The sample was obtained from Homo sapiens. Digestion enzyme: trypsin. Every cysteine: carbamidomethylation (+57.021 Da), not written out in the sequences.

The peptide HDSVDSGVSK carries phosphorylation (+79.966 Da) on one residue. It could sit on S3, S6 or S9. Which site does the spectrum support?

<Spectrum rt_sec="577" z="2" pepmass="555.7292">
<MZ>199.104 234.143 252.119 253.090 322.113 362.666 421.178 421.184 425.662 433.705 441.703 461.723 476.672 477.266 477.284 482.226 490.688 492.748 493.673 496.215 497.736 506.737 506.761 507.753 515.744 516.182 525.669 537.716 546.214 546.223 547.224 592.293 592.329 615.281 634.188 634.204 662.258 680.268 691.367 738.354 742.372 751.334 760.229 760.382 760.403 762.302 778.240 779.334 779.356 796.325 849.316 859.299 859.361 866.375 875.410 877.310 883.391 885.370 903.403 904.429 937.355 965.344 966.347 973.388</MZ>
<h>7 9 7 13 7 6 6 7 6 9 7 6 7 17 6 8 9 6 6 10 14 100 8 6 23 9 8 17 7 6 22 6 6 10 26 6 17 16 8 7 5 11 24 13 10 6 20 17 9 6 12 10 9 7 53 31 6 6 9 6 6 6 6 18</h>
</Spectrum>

Assigned site S3: HDS[Phospho]VDSGVSK. When tested against y5 at 477.266, b5 at 634.188 and y7 at 691.367, the placement at S3 holds and the placement at S6 does not. The modification must be on S3, not on S9, to fit b5 at 634.188, b7 at 778.240 and b8 at 877.310.

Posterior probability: 99%
Labelled peaks:
234.14 → y2
477.27 → y5
592.29 → y6
691.37 → y7
973.39 → y9
253.09 → b2
634.19 → b5
778.24 → b7
877.31 → b8
760.38 → y8-H3PO4
875.41 → y9-H3PO4
322.11 → b3-H3PO4
421.18 → b4-H3PO4
680.27 → b7-H3PO4
760.23 → b7-H2O
779.33 → b8-H3PO4
859.30 → b8-H2O
849.32 → a8
506.74 → p-H3PO4++